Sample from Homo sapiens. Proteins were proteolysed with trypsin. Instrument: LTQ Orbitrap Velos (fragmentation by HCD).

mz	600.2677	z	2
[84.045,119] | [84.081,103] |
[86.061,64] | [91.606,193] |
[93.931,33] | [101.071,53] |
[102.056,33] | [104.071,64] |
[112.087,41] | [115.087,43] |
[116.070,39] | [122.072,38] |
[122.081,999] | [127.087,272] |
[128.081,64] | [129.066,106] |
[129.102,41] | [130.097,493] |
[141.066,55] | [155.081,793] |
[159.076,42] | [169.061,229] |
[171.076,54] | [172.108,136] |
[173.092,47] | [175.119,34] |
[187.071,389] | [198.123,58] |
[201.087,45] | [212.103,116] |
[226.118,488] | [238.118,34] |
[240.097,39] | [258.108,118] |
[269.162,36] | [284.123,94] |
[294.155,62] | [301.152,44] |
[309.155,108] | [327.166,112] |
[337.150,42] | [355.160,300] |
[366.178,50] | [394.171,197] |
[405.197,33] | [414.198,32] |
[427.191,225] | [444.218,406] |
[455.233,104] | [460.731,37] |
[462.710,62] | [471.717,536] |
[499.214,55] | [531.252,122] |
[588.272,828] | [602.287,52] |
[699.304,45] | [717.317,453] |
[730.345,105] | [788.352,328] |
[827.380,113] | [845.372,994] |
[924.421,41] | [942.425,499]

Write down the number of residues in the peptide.
Its length is 13 residues.

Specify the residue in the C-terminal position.
D (aspartate).

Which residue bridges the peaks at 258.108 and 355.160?
It works out to 97.052, which fits proline (P) (residue mass 97.053).

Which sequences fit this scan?
EGAPGAEGSPGRD
Assignment confidence: 99%

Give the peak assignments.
[(84.045, "immonium E-H2O"), (101.071, "GA-CO internal"), (102.056, "a1"), (112.087, "immonium R-NH3"), (127.087, "PG-CO internal"), (129.066, "GA internal"), (155.081, "PG internal"), (159.076, "a2"), (169.061, "b2-H2O"), (173.092, "AE-CO internal"), (187.071, "b2"), (201.087, "AE internal"), (226.118, "GAP internal"), (240.097, "b3-H2O"), (258.108, "b3"), (327.166, "a4"), (337.150, "b4-H2O"), (355.160, "b4"), (394.171, "b5-H2O"), (427.191, "y4-NH3"), (444.218, "y4"), (462.710, "y10-H2O^2"), (471.717, "y10^2"), (499.214, "PGAEGS internal"), (531.252, "y5"), (588.272, "y6"), (699.304, "y7-H2O"), (717.317, "y7"), (788.352, "y8"), (845.372, "y9"), (924.421, "y10-H2O"), (942.425, "y10")]

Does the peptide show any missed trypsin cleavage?
The sequence shows 1: after R12.

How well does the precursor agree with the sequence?
By calculation the m/z is 600.2680, which means an error of -0.5 ppm.

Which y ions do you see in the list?
y4, y5, y6, y7, y8, y9 and y10.

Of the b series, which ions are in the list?
b2, b3 and b4.